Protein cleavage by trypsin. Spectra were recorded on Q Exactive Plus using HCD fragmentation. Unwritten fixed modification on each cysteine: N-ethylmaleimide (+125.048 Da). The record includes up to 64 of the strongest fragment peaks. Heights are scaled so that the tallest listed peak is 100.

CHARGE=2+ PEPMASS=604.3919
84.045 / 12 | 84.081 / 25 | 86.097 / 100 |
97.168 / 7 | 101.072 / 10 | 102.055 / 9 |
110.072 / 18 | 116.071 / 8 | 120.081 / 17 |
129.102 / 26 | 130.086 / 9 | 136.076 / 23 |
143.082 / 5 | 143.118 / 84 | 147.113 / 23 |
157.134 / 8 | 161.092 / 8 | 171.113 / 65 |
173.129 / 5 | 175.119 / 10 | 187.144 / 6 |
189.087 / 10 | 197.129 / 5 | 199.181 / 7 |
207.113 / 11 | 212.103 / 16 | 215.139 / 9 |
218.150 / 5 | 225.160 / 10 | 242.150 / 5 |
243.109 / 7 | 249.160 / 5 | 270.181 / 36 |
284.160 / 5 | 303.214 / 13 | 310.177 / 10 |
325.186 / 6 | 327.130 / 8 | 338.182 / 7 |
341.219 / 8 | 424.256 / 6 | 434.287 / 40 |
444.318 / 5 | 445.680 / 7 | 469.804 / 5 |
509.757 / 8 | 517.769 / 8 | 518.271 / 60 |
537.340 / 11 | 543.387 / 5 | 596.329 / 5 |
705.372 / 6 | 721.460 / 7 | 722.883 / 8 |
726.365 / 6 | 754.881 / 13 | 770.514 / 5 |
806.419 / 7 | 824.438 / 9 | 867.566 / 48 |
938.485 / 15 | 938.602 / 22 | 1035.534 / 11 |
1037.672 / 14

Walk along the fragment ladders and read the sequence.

The neutral mass of the precursor (m/z 604.3919, 2+) is 1206.769 Da.

y ladder as read from the C-terminus, with water plus a proton (19.018) as the base:
y1 147.113: +128.095 = K
y2 218.150: +71.037 = A
y4 444.318: +226.168 = tentatively L/I + L/I
y5 543.387: +99.069 = V
y7 770.514: +227.127 = a gap that may be A + R, or L/I + N, or Q + V (this step gives no order)
y8 867.566: +97.052 = P
y9 938.602: +71.036 = A
y10 1037.672: +99.070 = V
Beyond the last y ion, up to the whole peptide (MH+): 170.10 = a gap that may be A + V, or G + L/I (this step gives no order)

b ladder, starting at 1.007 for a proton, read from the N-terminus:
b2 171.113: +170.106 = a gap that may be A + V, or G + L/I (this step gives no order)
b3 270.181: +99.068 = V
b4 341.219: +71.038 = A

Putting the steps together: <gap 170.106>VAP<gap 227.127>V<gap 226.168>AK. This is not a full sequence.

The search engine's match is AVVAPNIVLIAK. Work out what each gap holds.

AV accounts for the 170.106 gap (calc. 170.106).
NI accounts for the 227.127 gap (calc. 227.127).
LI accounts for the 226.168 gap (calc. 226.168).
Total: 1206.770 Da calculated, 1206.769 Da from the precursor.

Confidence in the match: firm, 99%
Fragment matches: immonium K-NH3 84.081, immonium L/I 86.097, y1-H2O 129.102, y1-NH3 130.086, a2 143.118, y1 147.113, b2 171.113, internal-PN 212.103, y2 218.150, b3 270.181, internal-PNI 325.186, b4 341.219, internal-PNIV 424.256, y8++ 434.287, y4 444.318, y9++ 469.804, internal-PNIVL 537.340, y5 543.387, y7 770.514, y8 867.566, y9 938.602, y10 1037.672